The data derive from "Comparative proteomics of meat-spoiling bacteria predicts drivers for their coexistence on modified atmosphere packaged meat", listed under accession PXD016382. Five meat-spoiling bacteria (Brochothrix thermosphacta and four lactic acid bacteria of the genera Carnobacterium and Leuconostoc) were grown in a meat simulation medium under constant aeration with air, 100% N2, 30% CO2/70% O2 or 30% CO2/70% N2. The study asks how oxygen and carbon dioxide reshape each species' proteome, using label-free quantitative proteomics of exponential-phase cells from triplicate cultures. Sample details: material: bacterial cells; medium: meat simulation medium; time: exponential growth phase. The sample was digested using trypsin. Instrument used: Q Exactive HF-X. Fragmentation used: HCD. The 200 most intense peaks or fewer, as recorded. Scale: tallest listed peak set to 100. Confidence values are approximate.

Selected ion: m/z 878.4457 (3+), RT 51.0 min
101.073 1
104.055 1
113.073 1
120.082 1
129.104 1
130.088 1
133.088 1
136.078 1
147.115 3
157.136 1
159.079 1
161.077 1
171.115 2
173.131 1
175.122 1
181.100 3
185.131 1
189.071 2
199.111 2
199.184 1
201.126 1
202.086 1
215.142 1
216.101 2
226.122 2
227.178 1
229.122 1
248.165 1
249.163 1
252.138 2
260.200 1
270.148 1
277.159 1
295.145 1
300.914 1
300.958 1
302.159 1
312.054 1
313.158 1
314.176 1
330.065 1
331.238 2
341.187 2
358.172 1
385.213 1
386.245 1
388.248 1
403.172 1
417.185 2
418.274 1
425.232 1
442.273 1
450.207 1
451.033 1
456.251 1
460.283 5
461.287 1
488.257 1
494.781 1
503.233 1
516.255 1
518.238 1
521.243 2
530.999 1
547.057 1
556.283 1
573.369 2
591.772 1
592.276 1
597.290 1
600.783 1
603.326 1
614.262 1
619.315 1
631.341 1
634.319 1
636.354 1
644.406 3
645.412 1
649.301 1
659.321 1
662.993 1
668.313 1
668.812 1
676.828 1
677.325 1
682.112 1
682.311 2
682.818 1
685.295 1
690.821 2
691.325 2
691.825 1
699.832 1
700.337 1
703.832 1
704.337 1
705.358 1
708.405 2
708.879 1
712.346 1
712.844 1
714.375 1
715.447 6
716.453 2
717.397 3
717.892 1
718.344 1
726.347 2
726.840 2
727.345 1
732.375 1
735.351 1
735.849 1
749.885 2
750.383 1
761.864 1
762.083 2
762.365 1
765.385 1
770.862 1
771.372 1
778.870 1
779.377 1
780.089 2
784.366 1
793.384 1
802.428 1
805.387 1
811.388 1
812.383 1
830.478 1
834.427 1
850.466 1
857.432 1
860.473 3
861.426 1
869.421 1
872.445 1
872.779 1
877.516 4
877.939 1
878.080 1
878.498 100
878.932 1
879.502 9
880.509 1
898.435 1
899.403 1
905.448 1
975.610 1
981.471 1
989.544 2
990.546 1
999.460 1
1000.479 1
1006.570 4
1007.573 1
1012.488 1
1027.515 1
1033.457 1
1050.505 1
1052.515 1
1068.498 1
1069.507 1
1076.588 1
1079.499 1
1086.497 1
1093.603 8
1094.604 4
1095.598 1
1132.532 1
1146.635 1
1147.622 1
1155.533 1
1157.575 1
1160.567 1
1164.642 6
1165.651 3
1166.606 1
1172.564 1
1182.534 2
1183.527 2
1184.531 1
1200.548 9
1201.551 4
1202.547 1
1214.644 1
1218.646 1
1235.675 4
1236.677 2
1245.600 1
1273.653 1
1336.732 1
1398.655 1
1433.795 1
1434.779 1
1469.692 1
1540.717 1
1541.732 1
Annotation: 101.073: imm(Q), 104.055: imm(M), 129.104: y1-H2O+, 130.088: y1-NH3+, 136.078: imm(Y), 147.115: y1+, 157.136: internal AI-CO, 159.079: internal AS, 161.077: a2+, 171.115: internal VA, 181.100: internal PT-H2O, 185.131: internal AI, 189.071: b2+, 199.111: internal PT, 201.126: internal ID-CO, 202.086: internal SN, 216.101: internal SQ, 229.122: internal ID, 252.138: internal PTA-H2O, 260.200: y2+, 270.148: internal PTA, 295.145: internal NPT-H2O, 302.159: b3+, 313.158: internal NPT, 314.176: internal AIE, 331.238: y3+, 341.187: internal PTAA, 385.213: internal AAIE, 417.185: b4+, 442.273: y4-H2O+, 450.207: internal ASQY, 460.283: y4+, 461.287: y4+ 13C, 488.257: a5+, 494.781: y9-H2O++, 516.255: b5+, 556.283: internal PTAASQ, 573.369: y5+, 591.772: b12-H2O++, 592.276: b12-H2O++ 13C, 600.783: b12++, 644.406: y6+, 645.412: y6+ 13C, 649.301: b13++, 690.821: b14-H2O++, 691.325: b14-NH3++, 691.825: b14-NH3++ 13C, 699.832: b14++, 700.337: b14++ 13C, 708.879: y14-NH3++, 715.447: y7+, 716.453: y7+ 13C, 717.397: y14++, 717.892: y14++ 13C, 726.347: b15-H2O++, 735.351: b15++, 735.849: b15++ 13C, 761.864: b16-H2O++, 762.365: b16-H2O++ 13C, 770.862: b16++, 793.384: b8-H2O+, 805.387: b17-H2O++, 811.388: b8+, 872.445: precursor-H2O+++, 872.779: precursor-H2O+++ 13C, 981.471: b10-H2O+, 989.544: y9-NH3+, 990.546: y9-NH3+ 13C, 999.460: b10+, 1006.570: y9+, 1007.573: y9+ 13C, 1068.498: b11-H2O+, 1069.507: b11-H2O+ 13C, 1076.588: y10-NH3+, 1086.497: b11+, 1093.603: y10+, 1094.604: y10+ 13C, 1095.598: y10+ 13C2, 1146.635: y11-H2O+, 1147.622: y11-NH3+, 1157.575: y23-H2O++, 1164.642: y11+, 1165.651: y11+ 13C, 1182.534: b12-H2O+, 1183.527: b12-H2O+ 13C, 1184.531: b12-H2O+ 13C2, 1200.548: b12+, 1201.551: b12+ 13C, 1202.547: b12+ 13C2, 1218.646: y12-NH3+, 1235.675: y12+, 1236.677: y12+ 13C, 1336.732: y13+, 1398.655: b14+, 1433.795: y14+, 1469.692: b15+, 1540.717: b16+, 1541.732: b16+ 13C
Best match: GMIDVASHSTSNPTAASQYAAIEALK
Confidence in the match: almost certain
Precursor error: +13.3 ppm
Bonds covered: 20 of 25
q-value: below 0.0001
Protein: Aminotransferase (CKN69_10395, A0A7Z8CXB5)
Position in protein: 260-285
Observed mass: 2632.315 Da